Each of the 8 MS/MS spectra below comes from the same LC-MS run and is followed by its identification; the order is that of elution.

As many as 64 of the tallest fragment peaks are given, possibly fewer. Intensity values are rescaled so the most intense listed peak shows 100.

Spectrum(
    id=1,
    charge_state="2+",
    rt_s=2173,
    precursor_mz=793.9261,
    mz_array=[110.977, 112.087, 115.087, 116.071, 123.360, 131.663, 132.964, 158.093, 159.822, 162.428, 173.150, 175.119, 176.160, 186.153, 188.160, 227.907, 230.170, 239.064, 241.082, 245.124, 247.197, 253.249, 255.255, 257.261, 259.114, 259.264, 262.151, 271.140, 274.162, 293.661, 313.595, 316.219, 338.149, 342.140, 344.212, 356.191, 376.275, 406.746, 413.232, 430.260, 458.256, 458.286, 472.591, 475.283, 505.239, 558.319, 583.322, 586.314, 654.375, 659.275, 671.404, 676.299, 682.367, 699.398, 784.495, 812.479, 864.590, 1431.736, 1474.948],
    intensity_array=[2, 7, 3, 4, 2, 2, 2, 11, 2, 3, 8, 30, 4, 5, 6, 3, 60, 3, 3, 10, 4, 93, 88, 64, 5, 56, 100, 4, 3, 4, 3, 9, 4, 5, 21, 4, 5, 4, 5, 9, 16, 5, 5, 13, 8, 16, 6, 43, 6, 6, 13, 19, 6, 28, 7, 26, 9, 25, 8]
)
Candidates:
* (+229.16)-NNQLLVGNAGDSR (99%)
Assigned peaks:
175.119 → y1
262.151 → y2
505.239 → y5
676.299 → y7
344.212 → b1
458.256 → b2
586.314 → b3
699.398 → b4
812.479 → b5
158.093 → y1-NH3
245.124 → y2-NH3
659.275 → y7-NH3
682.367 → b4-NH3
316.219 → a1
430.260 → a2
558.319 → a3
671.404 → a4
271.140 → int VGN
356.191 → int NQL
112.087 → imm. R-NH3
230.170 → whole tag

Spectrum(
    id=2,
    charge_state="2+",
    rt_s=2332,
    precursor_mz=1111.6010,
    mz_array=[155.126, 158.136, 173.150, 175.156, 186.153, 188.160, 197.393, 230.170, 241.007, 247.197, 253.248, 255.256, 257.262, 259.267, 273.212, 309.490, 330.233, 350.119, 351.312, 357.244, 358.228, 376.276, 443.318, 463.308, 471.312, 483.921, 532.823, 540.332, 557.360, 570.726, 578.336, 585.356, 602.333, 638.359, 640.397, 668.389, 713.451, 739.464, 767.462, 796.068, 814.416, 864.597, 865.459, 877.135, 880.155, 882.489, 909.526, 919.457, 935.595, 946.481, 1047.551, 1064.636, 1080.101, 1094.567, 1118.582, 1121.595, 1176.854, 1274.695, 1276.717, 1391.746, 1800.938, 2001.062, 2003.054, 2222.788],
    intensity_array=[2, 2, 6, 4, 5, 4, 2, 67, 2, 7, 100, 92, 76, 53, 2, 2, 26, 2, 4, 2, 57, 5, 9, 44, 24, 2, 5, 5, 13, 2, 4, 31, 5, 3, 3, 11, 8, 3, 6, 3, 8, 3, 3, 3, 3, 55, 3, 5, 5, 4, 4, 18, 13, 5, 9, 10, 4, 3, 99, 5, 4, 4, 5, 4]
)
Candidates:
* (+229.16)-QLNM(+15.99)VDPDEK(+229.16)DSK(+229.16) (99%)
Assigned peaks:
376.276 → y1
463.308 → y2
578.336 → y3
935.595 → y4
1064.636 → y5
1276.717 → y7
1391.746 → y8
358.228 → b1
471.312 → b2
585.356 → b3
946.481 → b6
668.389 → b4-CH4SO
767.462 → b5-CH4SO
882.489 → b6-CH4SO
1094.567 → b8-CH4SO
330.233 → a1
443.318 → a2
557.360 → a3
602.333 → int DEK(+229.16)
814.416 → int PDEK(+229.16)D
230.170 → whole tag

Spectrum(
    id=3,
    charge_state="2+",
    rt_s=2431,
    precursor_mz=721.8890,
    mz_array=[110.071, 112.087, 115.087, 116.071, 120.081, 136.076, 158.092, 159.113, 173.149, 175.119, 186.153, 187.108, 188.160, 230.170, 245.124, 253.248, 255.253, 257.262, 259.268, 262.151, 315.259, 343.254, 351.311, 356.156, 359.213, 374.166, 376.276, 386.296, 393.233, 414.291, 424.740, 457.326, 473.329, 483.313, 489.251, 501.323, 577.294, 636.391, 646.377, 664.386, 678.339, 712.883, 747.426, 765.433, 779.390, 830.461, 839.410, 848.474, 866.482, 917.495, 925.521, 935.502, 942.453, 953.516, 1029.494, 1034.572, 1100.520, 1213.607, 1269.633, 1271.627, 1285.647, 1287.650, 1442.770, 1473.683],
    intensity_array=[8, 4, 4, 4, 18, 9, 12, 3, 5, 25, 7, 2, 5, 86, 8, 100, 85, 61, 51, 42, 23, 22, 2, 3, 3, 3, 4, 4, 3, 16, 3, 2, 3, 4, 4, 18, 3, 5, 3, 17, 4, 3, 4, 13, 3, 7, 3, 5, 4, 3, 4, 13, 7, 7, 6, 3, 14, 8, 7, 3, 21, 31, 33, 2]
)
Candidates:
* (+229.16)-LASYTTSVESR (99%)
Assigned peaks:
175.119 → y1
262.151 → y2
577.294 → y5
678.339 → y6
779.390 → y7
942.453 → y8
1029.494 → y9
1100.520 → y10
343.254 → b1
414.291 → b2
501.323 → b3
664.386 → b4
765.433 → b5
866.482 → b6
953.516 → b7
158.092 → y1-NH3
245.124 → y2-NH3
374.166 → y3-NH3
483.313 → b3-H2O
646.377 → b4-H2O
747.426 → b5-H2O
848.474 → b6-H2O
935.502 → b7-H2O
1034.572 → b8-H2O
315.259 → a1
386.296 → a2
473.329 → a3
636.391 → a4
925.521 → a7
712.883 → parent-H2O++
1442.770 → parent
112.087 → imm. R-NH3
136.076 → imm. Y
230.170 → whole tag

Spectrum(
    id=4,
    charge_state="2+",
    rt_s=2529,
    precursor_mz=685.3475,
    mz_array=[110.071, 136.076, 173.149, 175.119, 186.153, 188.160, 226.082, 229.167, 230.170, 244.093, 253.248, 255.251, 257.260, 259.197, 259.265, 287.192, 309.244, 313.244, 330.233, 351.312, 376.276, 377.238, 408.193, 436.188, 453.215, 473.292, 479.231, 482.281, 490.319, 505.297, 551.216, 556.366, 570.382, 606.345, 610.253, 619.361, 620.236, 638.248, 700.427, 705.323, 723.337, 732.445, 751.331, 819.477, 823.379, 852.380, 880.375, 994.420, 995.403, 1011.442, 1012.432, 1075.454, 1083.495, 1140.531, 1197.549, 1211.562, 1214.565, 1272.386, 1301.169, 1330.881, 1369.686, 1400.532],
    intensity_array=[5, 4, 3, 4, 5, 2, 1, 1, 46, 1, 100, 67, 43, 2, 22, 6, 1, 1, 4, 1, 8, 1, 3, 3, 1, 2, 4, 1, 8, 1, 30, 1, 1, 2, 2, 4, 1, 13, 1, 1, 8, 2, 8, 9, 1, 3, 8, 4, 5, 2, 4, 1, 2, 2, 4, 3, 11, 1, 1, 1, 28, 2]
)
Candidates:
* [+229.1629]-GC[+45.9877]DSLENK[+229.1629] (90%)
Assigned peaks:
376.276 → y1
490.319 → y2
619.361 → y3
732.445 → y4
819.477 → y5
1083.495 → y7
287.192 → b1
436.188 → b2
551.216 → b3
638.248 → b4
751.331 → b5
880.375 → b6
994.420 → b7
473.292 → y2-NH3
620.236 → b4-H2O
259.197 → a1
408.193 → a2
610.253 → a4
723.337 → a5
852.380 → a6
1369.686 → parent
230.170 → whole tag

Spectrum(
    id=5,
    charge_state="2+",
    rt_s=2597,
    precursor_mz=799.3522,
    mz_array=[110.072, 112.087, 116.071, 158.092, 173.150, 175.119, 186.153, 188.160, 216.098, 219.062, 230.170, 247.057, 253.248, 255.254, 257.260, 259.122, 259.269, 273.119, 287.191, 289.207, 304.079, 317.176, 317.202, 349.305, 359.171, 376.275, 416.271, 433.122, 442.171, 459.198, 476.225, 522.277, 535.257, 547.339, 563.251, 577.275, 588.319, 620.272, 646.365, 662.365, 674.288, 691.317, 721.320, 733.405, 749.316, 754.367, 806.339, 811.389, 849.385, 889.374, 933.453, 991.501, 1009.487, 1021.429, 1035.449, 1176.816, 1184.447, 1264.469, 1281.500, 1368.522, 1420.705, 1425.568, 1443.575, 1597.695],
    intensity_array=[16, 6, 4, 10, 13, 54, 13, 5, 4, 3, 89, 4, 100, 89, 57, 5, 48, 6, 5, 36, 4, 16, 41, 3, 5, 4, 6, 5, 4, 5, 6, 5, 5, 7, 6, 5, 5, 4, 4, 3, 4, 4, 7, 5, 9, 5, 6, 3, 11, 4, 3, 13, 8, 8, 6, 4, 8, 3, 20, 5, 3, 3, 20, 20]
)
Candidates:
* [+229.1629]-SPC[+45.9877]GEGTNTWDR (90%)
Assigned peaks:
175.119 → y1
476.225 → y3
577.275 → y4
691.317 → y5
849.385 → y7
1035.449 → y9
1184.447 → y10
1281.500 → y11
317.202 → b1
563.251 → b3
620.272 → b4
749.316 → b5
806.339 → b6
1021.429 → b8
158.092 → y1-NH3
273.119 → y2-NH3
459.198 → y3-NH3
674.288 → y5-NH3
1264.469 → y11-NH3
889.374 → b7-H2O
289.207 → a1
535.257 → a3
721.320 → a5
1597.695 → parent
304.079 → int PC[+45.9877]G
433.122 → int PC[+45.9877]GE
112.087 → imm. R-NH3
230.170 → whole tag

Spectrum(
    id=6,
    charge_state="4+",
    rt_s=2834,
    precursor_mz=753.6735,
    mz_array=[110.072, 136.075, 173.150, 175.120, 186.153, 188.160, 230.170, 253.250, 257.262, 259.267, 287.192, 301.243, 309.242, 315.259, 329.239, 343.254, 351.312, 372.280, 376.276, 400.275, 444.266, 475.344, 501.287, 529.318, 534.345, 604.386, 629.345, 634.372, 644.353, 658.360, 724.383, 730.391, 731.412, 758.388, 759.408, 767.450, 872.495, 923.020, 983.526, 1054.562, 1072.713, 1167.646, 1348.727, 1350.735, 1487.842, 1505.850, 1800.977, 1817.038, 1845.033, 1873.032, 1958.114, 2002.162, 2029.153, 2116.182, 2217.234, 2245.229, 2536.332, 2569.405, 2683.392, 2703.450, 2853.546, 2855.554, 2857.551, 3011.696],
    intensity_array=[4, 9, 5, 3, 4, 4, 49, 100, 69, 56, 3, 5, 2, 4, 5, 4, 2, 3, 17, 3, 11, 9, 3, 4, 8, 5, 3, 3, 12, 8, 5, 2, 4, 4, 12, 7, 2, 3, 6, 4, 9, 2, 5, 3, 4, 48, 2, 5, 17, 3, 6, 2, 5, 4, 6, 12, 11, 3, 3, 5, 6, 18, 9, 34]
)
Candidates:
* (+229.16)-VDANEEK(+229.16)NK(+229.16)ELASEYEVK(+229.16) (99%)
Assigned peaks:
376.276 → y1
475.344 → y2
604.386 → y3
767.450 → y4
983.526 → y6
1054.562 → y7
1167.646 → y8
329.239 → b1
444.266 → b2
629.345 → b4
758.388 → b5
1845.033 → b10
923.020 → b10++
1958.114 → b11
2029.153 → b12
2116.182 → b13
2245.229 → b14
301.243 → a1
730.391 → a5
1817.038 → a10
2217.234 → a14
136.075 → imm. Y
230.170 → whole tag

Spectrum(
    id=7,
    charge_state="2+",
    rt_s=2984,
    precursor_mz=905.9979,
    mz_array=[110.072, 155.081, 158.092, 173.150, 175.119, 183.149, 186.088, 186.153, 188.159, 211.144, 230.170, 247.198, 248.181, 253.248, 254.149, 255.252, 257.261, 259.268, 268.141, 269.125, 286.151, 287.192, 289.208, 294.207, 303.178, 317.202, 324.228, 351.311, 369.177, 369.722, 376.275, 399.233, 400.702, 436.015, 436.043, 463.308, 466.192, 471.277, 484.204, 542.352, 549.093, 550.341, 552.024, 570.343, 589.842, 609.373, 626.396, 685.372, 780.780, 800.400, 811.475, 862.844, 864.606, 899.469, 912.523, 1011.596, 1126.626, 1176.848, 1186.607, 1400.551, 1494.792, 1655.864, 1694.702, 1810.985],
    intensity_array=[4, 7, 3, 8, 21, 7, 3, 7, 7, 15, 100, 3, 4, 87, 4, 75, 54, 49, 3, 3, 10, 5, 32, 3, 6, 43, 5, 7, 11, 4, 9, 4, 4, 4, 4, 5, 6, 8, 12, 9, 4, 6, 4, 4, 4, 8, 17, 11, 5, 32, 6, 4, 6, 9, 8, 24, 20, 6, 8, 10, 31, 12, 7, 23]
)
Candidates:
* (+229.16)-SPGVDDVTGQPLIQR (99%)
Assigned peaks:
175.119 → y1
303.178 → y2
626.396 → y5
811.475 → y7
912.523 → y8
1011.596 → y9
1126.626 → y10
1494.792 → y14
317.202 → b1
471.277 → b3
570.343 → b4
685.372 → b5
800.400 → b6
899.469 → b7
158.092 → y1-NH3
286.151 → y2-NH3
399.233 → y3-NH3
609.373 → y5-NH3
289.208 → a1
542.352 → a4
1810.985 → parent
254.149 → int PGV
324.228 → int PLI
369.177 → int PGVD
484.204 → int PGVDD
230.170 → whole tag

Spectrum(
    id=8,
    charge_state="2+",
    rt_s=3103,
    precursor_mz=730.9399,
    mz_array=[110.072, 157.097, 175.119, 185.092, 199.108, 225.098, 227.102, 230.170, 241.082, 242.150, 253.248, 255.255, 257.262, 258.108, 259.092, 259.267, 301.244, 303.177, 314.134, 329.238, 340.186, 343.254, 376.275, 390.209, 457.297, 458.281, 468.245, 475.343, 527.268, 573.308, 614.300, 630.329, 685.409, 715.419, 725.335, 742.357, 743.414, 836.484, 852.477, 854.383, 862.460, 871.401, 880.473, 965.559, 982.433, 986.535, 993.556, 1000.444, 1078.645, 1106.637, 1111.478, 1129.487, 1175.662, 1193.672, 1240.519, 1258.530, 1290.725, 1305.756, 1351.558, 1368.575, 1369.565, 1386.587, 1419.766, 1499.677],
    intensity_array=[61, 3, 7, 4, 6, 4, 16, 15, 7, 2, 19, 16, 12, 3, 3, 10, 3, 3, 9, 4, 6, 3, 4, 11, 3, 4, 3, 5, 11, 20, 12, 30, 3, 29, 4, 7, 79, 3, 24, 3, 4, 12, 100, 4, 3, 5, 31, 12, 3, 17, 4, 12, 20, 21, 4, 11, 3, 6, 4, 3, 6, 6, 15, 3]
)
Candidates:
* (+229.16)-LNVEVSDVK(+229.16) (90%)
Assigned peaks:
376.275 → y1
475.343 → y2
343.254 → b1
457.297 → b2
685.409 → b4
986.535 → b7
230.170 → whole tag
Another precursor seems to contribute: (+229.16)-VEDGLHIISPELQEEEEQSHSQR (4+, m/z 730.36): y1 175.119, y2 303.177, y3 390.209, b2 458.281, y4 527.268, b3 573.308, y5 614.300, b4 630.329, y6 742.357, b5 743.414, y7 871.401, b6 880.473, b7 993.556, y8 1000.444, b8 1106.637, y9 1129.487, b9 1193.672, y10 1258.530, b10 1290.725, y11 1386.587, b11 1419.766, y12 1499.677

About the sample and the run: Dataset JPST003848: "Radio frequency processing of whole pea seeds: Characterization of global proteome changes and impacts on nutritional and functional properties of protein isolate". The sample is from Lathyrus oleraceus subsp. oleraceus. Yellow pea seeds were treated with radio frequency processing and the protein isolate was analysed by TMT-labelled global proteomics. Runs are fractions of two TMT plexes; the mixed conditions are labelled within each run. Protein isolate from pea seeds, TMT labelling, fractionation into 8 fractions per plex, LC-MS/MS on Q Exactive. Sample details: material: seed protein isolate. Proteins were proteolysed with trypsin. Tandem mass spectra were obtained on Q Exactive.